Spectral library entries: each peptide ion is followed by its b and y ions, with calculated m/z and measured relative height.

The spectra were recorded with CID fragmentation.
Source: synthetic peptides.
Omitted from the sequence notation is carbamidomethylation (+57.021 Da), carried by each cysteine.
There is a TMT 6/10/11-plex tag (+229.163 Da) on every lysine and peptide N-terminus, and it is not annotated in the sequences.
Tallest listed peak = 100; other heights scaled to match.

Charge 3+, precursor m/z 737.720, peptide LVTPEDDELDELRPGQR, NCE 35
mz[229.130]=3 = y4++
mz[307.180]=1 = y5++
mz[343.254]=22 = b1+
mz[360.199]=3 = y3+
mz[363.722]=42 = y6++
mz[428.243]=73 = y7++
mz[442.323]=25 = b2+
mz[457.252]=62 = y4+
mz[485.757]=8 = y8++
mz[542.299]=36 = y9++
mz[543.370]=48 = b3+
mz[606.820]=100 = y10++
mz[613.353]=3 = y5+
mz[664.334]=81 = y11++
mz[721.847]=34 = y12++
mz[726.437]=9 = y6+
mz[769.466]=13 = b5+
mz[786.368]=3 = y13++
mz[834.895]=29 = y14++
mz[855.480]=10 = y7+
mz[877.954]=56 = b13++
mz[884.493]=43 = b6+
mz[885.419]=40 = y15++
mz[926.481]=4 = b14++
mz[934.953]=44 = y16++
mz[954.991]=8 = b15++
mz[970.506]=3 = y8+
mz[999.520]=46 = b7+
mz[1019.021]=43 = b16++
mz[1083.591]=1 = y9+
mz[1128.562]=19 = b8+
mz[1212.633]=2 = y10+
mz[1241.646]=3 = b9+
mz[1327.660]=3 = y11+
mz[1356.673]=18 = b10+
mz[1485.716]=8 = b11+
mz[1598.800]=1 = b12+

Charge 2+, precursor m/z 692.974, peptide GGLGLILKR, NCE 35
mz[287.192]=13 = b1+
mz[344.213]=20 = b2+
mz[379.776]=1 = y4++
mz[436.318]=2 = y5++
mz[457.297]=31 = b3+
mz[464.829]=13 = y6++
mz[514.319]=31 = b4+
mz[521.371]=6 = y7++
mz[532.377]=15 = y2+
mz[549.882]=8 = y8++
mz[605.918]=100 = b8++
mz[627.403]=54 = b5+
mz[645.461]=31 = y3+
mz[740.487]=36 = b6+
mz[758.545]=26 = y4+
mz[853.571]=26 = b7+
mz[871.629]=26 = y5+
mz[928.651]=43 = y6+
mz[1041.735]=10 = y7+
mz[1098.756]=17 = y8+
mz[1210.829]=57 = b8+

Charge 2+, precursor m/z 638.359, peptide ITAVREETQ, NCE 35
mz[248.124]=11 = y2+
mz[343.254]=34 = b1+
mz[385.758]=24 = b5++
mz[444.302]=13 = b2+
mz[450.279]=15 = b6++
mz[506.209]=4 = y4+
mz[514.801]=75 = b7++
mz[515.339]=63 = b3+
mz[565.324]=49 = b8++
mz[614.407]=38 = b4+
mz[662.310]=10 = y5+
mz[761.379]=14 = y6+
mz[770.509]=7 = b5+
mz[832.416]=20 = y7+
mz[899.551]=1 = b6+
mz[933.464]=100 = y8+
mz[1028.594]=6 = b7+
mz[1129.641]=6 = b8+

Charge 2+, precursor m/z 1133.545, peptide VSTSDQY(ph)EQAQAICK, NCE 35
mz[329.239]=8 = b1+
mz[376.276]=18 = y1+
mz[416.271]=8 = b2+
mz[517.318]=9 = b3+
mz[536.306]=54 = y2+
mz[604.350]=9 = b4+
mz[649.390]=30 = y3+
mz[710.331]=2 = y9++
mz[719.377]=100 = b5+
mz[720.428]=64 = y4+
mz[831.873]=14 = y11++
mz[847.436]=19 = b6+
mz[848.486]=36 = y5+
mz[875.389]=2 = y12++
mz[919.523]=37 = y6+
mz[969.429]=2 = y14++
mz[1047.582]=30 = y7+
mz[1090.466]=18 = b7+
mz[1176.624]=19 = y8+
mz[1219.508]=19 = b8+
mz[1347.567]=20 = b9+
mz[1418.604]=21 = b10+
mz[1419.654]=21 = y9+
mz[1546.662]=26 = b11+
mz[1547.713]=19 = y10+
mz[1617.699]=17 = b12+
mz[1662.740]=8 = y11+
mz[1730.784]=27 = b13+
mz[1749.772]=11 = y12+
mz[1850.819]=6 = y13+
mz[1890.814]=7 = b14+
mz[1937.851]=15 = y14+

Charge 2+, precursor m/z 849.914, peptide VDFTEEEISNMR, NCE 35
mz[306.159]=3 = y2+
mz[329.239]=16 = b1+
mz[420.202]=1 = y3+
mz[444.266]=100 = b2+
mz[507.234]=13 = y4+
mz[591.334]=16 = b3+
mz[620.318]=51 = y5+
mz[685.798]=1 = y11++
mz[692.382]=17 = b4+
mz[749.361]=35 = y6+
mz[821.424]=45 = b5+
mz[878.404]=32 = y7+
mz[950.467]=41 = b6+
mz[1007.446]=14 = y8+
mz[1079.509]=68 = b7+
mz[1108.494]=23 = y9+
mz[1192.594]=26 = b8+
mz[1255.562]=86 = y10+
mz[1279.625]=7 = b9+
mz[1370.589]=42 = y11+
mz[1393.668]=7 = b10+
mz[1524.709]=13 = b11+

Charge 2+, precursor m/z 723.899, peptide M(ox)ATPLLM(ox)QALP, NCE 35
mz[549.290]=100 = b3+
mz[646.343]=100 = b4+
mz[872.511]=50 = b6+
mz[1019.547]=50 = b7+

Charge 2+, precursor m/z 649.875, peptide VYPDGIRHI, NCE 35
mz[269.161]=5 = y2+
mz[329.239]=14 = b1+
mz[425.262]=2 = y3+
mz[485.759]=7 = y8++
mz[492.302]=22 = b2+
mz[515.798]=41 = b7++
mz[538.346]=1 = y4+
mz[584.327]=48 = b8++
mz[589.355]=2 = b3+
mz[595.367]=100 = y5+
mz[704.382]=95 = b4+
mz[710.394]=4 = y6+
mz[761.403]=3 = b5+
mz[807.447]=20 = y7+
mz[874.487]=4 = b6+
mz[970.510]=19 = y8+
mz[1030.588]=6 = b7+

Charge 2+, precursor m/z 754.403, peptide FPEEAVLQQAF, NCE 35
mz[365.182]=13 = y3+
mz[377.239]=20 = b1+
mz[493.241]=20 = y4+
mz[603.334]=7 = b3+
mz[606.325]=60 = y5+
mz[705.393]=27 = y6+
mz[732.377]=100 = b4+
mz[803.414]=20 = b5+
mz[902.482]=73 = b6+
mz[1015.566]=47 = b7+
mz[1131.568]=27 = y10+
mz[1143.625]=47 = b8+

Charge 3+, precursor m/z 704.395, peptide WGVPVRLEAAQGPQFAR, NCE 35
mz[393.224]=8 = y3+
mz[416.250]=14 = b1+
mz[462.784]=29 = b6++
mz[473.271]=27 = b2+
mz[519.327]=6 = b7++
mz[521.283]=2 = y4+
mz[572.339]=86 = b3+
mz[583.848]=61 = b8++
mz[618.336]=18 = y5+
mz[619.366]=25 = b9++
mz[654.885]=31 = b10++
mz[669.392]=6 = b4+
mz[672.363]=16 = y12++
mz[675.357]=43 = y6+
mz[718.914]=27 = b11++
mz[721.897]=2 = y13++
mz[747.425]=61 = b12++
mz[768.461]=16 = b5+
mz[770.423]=55 = y14++
mz[795.951]=4 = b13++
mz[803.416]=20 = y7+
mz[819.957]=16 = y15++
mz[848.468]=100 = y16++
mz[859.981]=80 = b14++
mz[874.453]=24 = y8+
mz[924.562]=4 = b6+
mz[933.515]=33 = b15++
mz[945.490]=55 = y9+
mz[969.033]=37 = b16++
mz[1074.533]=12 = y10+
mz[1187.617]=20 = y11+
mz[1308.763]=4 = b10+

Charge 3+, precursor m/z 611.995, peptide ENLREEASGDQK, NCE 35
mz[359.213]=2 = b1+
mz[371.724]=5 = b4++
mz[376.276]=7 = y1+
mz[436.245]=4 = b5++
mz[473.256]=3 = b2+
mz[500.767]=16 = b6++
mz[504.334]=39 = y2+
mz[536.285]=3 = b7++
mz[579.801]=4 = b8++
mz[586.340]=3 = b3+
mz[619.361]=2 = y3+
mz[665.825]=100 = b10++
mz[676.383]=5 = y4+
mz[681.365]=3 = y10++
mz[729.855]=4 = b11++
mz[763.415]=6 = y5+
mz[834.452]=7 = y6+
mz[963.494]=1 = y7+
mz[1092.537]=1 = y8+
mz[1330.644]=2 = b10+

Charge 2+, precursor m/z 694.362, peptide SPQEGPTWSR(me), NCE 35
mz[276.167]=1 = y2+
mz[317.202]=30 = b1+
mz[414.255]=2 = b2+
mz[423.709]=8 = y7++
mz[462.246]=2 = y3+
mz[536.265]=9 = y9++
mz[542.314]=10 = b3+
mz[660.346]=7 = y5+
mz[671.356]=51 = b4+
mz[717.368]=65 = y6+
mz[728.378]=14 = b5+
mz[846.410]=13 = y7+
mz[926.478]=15 = b7+
mz[974.469]=4 = y8+
mz[1071.522]=100 = y9+
mz[1112.557]=6 = b8+
mz[1199.589]=11 = b9+

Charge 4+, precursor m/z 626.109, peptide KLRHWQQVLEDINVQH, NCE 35
mz[249.127]=2 = y4++
mz[284.135]=2 = y2+
mz[294.218]=1 = b1++
mz[383.204]=2 = y3+
mz[427.704]=2 = y7++
mz[428.810]=1 = b3++
mz[436.608]=5 = b6+++
mz[479.294]=39 = b7+++
mz[484.246]=1 = y8++
mz[497.247]=11 = y4+
mz[512.317]=34 = b8+++
mz[550.012]=30 = b9+++
mz[587.428]=4 = b1+
mz[590.379]=3 = b5++
mz[593.026]=34 = b10+++
mz[597.809]=12 = y10++
mz[601.308]=3 = y14+++
mz[610.331]=17 = y5+
mz[631.368]=40 = b11+++
mz[654.409]=9 = b6++
mz[661.839]=1 = y11++
mz[669.063]=15 = b12+++
mz[707.077]=100 = b13+++
mz[718.438]=17 = b7++
mz[725.358]=9 = y6+
mz[740.100]=10 = b14+++
mz[754.878]=3 = y12++
mz[767.972]=21 = b8++
mz[782.786]=13 = b15+++
mz[824.514]=10 = b9++
mz[854.400]=9 = y7+
mz[856.613]=1 = b3+
mz[889.036]=3 = b10++
mz[946.549]=8 = b11++
mz[967.484]=8 = y8+
mz[1003.091]=6 = b12++
mz[1060.112]=8 = b13++
mz[1066.553]=1 = y9+
mz[1109.647]=5 = b14++

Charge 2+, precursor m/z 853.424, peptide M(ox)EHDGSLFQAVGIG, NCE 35
mz[508.239]=1 = b7++
mz[581.774]=3 = b8++
mz[643.307]=2 = b3+
mz[645.803]=23 = b9++
mz[681.321]=74 = b10++
mz[730.856]=58 = b11++
mz[758.334]=4 = b4+
mz[759.366]=100 = b12++
mz[815.908]=52 = b13++
mz[1015.472]=3 = b7+
mz[1162.540]=5 = b8+
mz[1290.599]=3 = b9+
mz[1361.636]=1 = b10+